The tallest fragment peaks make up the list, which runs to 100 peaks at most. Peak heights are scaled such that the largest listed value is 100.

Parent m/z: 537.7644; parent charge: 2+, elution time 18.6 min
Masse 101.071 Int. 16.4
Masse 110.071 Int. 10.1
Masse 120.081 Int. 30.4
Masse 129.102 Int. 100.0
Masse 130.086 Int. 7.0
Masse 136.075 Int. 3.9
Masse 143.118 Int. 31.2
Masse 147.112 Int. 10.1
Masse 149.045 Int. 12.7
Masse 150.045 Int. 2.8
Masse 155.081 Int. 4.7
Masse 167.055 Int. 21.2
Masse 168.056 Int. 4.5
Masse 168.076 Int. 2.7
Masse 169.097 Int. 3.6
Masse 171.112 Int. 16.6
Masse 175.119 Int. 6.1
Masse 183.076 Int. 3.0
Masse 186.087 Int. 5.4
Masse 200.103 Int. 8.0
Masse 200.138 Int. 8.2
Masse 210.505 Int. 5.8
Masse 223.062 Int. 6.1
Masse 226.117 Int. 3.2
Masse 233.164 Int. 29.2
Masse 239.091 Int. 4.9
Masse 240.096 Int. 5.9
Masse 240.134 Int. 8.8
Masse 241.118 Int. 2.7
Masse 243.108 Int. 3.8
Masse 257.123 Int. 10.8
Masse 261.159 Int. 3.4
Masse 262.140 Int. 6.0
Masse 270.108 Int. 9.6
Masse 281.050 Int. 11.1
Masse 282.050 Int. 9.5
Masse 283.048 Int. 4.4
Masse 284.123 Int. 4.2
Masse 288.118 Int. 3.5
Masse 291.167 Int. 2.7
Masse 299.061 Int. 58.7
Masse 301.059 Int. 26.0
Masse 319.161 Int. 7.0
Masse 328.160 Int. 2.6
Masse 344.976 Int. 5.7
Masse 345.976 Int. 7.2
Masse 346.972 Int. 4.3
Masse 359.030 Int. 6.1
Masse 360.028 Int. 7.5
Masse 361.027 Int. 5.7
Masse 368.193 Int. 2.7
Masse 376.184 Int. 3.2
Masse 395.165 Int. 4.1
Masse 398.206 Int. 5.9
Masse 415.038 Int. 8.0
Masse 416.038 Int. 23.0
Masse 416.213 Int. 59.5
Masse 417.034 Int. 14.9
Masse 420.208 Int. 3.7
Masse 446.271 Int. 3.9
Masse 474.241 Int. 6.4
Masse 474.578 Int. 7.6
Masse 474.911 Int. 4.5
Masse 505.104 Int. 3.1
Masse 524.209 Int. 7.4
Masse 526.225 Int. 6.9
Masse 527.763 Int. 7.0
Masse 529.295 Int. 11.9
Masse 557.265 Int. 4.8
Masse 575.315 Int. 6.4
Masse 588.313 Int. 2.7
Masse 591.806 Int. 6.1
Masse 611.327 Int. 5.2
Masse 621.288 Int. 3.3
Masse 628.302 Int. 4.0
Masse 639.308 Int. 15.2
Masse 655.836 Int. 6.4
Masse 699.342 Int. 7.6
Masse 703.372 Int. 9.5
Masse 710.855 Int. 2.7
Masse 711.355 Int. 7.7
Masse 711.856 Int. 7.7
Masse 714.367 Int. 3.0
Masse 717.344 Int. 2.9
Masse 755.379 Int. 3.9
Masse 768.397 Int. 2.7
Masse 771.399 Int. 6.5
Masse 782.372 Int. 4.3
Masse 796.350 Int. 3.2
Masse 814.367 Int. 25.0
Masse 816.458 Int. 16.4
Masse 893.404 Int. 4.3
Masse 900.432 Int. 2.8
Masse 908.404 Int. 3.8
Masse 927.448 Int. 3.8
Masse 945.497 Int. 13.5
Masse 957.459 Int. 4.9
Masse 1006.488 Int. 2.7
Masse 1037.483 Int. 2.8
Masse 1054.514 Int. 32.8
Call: FIDAAHESGK
Est. probability: 0.99
Also possible: nothing close
Mods: none | Elemental formula: C47H71N13O16 | Bond coverage: 8 of 9 | Stretches of unproven order: S8-G9
Fragment assignments: 147.112 = y(1), 291.167 = y(3), 420.208 = y(4), 557.265 = y(5), 628.302 = y(6), 699.342 = y(7), 814.367 = y(8), 927.448 = y(9), 261.159 = b(2), 376.184 = b(3), 328.160 = b(6)^2, 129.102 = y(1)-H2O, 130.086 = y(1)-NH3, 796.350 = y(8)-H2O, 319.161 = b(6)-H2O^2, 233.164 = a(2), 110.071 = imm H, 120.081 = imm F

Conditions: The digest was prepared with trypsin. Source instrument: Q Exactive HF.